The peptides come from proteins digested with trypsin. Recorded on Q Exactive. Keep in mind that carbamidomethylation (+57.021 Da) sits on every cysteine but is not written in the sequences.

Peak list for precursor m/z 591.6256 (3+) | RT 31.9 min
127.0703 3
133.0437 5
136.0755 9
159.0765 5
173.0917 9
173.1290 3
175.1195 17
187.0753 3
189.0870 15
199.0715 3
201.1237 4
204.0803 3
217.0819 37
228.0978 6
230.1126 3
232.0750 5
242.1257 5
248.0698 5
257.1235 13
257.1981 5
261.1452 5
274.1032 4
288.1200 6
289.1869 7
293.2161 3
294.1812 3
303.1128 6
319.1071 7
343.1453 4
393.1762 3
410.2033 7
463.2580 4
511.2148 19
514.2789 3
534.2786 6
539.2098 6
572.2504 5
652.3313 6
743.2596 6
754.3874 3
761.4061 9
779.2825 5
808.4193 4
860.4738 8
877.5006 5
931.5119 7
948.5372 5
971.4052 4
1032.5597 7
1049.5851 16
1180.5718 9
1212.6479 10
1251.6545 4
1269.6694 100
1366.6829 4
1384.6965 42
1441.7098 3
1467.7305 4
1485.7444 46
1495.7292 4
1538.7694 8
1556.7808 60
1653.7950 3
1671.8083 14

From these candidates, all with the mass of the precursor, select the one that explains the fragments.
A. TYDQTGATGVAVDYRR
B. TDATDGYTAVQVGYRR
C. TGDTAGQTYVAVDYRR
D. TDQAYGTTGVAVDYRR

Result: B, TDATDGYTAVQVGYRR.

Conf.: firm, 99%
Ions assigned:
  136.0755 imm(Y)
  173.0917 internal AT
  175.1195 y1
  189.0870 a2
  199.0715 b2-H2O
  217.0819 b2
  274.1032 internal TDG
  288.1200 b3
  393.1762 internal GYTA
  534.2786 y4-NH3
  761.4061 y6-NH3
  860.4738 y7-NH3
  877.5006 y7
  931.5119 y8-NH3
  948.5372 y8
  1032.5597 y9-NH3
  1049.5851 y9
  1212.6479 y10
  1251.6545 y11-H2O
  1269.6694 y11
  1366.6829 y12-H2O
  1384.6965 y12
  1467.7305 y13-H2O
  1485.7444 y13
  1538.7694 y14-H2O
  1556.7808 y14
  1653.7950 y15-H2O
  1671.8083 y15